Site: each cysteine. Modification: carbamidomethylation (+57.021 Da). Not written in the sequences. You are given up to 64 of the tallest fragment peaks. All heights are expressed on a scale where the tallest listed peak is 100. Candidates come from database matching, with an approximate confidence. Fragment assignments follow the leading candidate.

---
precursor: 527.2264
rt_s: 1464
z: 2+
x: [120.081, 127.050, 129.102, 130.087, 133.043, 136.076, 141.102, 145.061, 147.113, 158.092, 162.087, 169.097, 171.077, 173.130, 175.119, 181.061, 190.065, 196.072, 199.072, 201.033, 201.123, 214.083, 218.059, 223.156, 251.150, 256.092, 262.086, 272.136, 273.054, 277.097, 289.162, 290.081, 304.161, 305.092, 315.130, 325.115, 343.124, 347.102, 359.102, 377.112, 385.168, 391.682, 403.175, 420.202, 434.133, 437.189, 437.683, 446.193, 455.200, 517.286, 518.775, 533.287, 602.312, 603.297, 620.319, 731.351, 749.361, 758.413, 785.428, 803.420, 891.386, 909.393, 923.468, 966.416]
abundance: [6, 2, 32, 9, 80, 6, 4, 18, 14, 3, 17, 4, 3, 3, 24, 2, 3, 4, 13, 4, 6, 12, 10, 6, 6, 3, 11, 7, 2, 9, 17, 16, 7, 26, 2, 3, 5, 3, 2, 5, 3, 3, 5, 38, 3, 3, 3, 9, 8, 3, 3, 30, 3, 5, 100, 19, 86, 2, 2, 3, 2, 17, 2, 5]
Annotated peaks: b2-H2O (127.050); Imm-C(cam) (133.043); b2 (145.061); y1-NH3 (158.092); int(SL-CO) (173.130); y1 (175.119); int(GC-CO) (190.065); int(SL) (201.123); int(GC) (218.059); int(CE-CO) (262.086); y2-NH3 (272.136); a3 (277.097); y2 (289.162); int(CE) (290.081); b3 (305.092); int(GCE) (347.102); int(CES-H2O) (359.102); int(CES) (377.112); y3-NH3 (403.175); y3 (420.202); b4 (434.133); y7-H2O++ (446.193); y7++ (455.200); y4 (533.287); y5-H2O (602.312); y5-NH3 (603.297); y5 (620.319); y6-H2O (731.351); y6 (749.361); y7-H2O (891.386); y7 (909.393); y8 (966.416)
Ranking:
- SGCESLMNR, secure
Monoisotopic mass: 1052.4379 Da
Matched intensity: 75%
Protein match: FZ domain-containing protein (LOC127366462, A0A8C4H0P9)
Location: 345-353
Organism: Dicentrarchus labrax
Order taken from the database: none

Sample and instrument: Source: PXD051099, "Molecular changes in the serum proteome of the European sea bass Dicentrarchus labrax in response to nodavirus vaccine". The sample derives from Dicentrarchus labrax. The sample: material: blood serum. The protein sample was treated with trypsin for digestion. Spectra were acquired on Orbitrap Exploris 480.